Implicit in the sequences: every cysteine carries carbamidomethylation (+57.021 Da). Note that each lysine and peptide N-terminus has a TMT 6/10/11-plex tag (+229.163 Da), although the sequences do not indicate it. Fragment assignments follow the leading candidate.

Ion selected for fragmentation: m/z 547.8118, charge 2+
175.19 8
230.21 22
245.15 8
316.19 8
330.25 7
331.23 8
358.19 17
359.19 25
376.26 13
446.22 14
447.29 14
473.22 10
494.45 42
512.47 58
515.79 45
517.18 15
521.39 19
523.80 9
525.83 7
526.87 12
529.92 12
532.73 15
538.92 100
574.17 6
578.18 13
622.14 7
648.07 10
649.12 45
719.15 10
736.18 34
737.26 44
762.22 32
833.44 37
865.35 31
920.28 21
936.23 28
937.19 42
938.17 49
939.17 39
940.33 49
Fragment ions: 175.19 (y1+); 245.15 (y2-NH3+); 316.19 (y3-NH3+); 330.25 (a1+); 358.19 (b1+); 446.22 (y4+); 521.39 (b2+); 538.92 (parent-H2O++); 574.17 (y5+); 649.12 (b3+); 737.26 (y6+); 762.22 (b4+); 833.44 (b5+); 920.28 (b6+)
Sequence: QYQIASR
Probability correct: 0.99
Calculated mass: 1093.6083 Da; Precursor mass error: +0.7 ppm; Explained intensity: 37%; Bond coverage: 6 of 6; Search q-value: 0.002; Order not shown by the fragments: none

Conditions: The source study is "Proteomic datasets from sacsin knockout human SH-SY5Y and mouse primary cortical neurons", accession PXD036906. Material from Mus musculus was analysed. Proteins were subjected to digestion with trypsin. Spectra were acquired by CID fragmentation. Expect fragment mass errors of up to 0.5 m/z.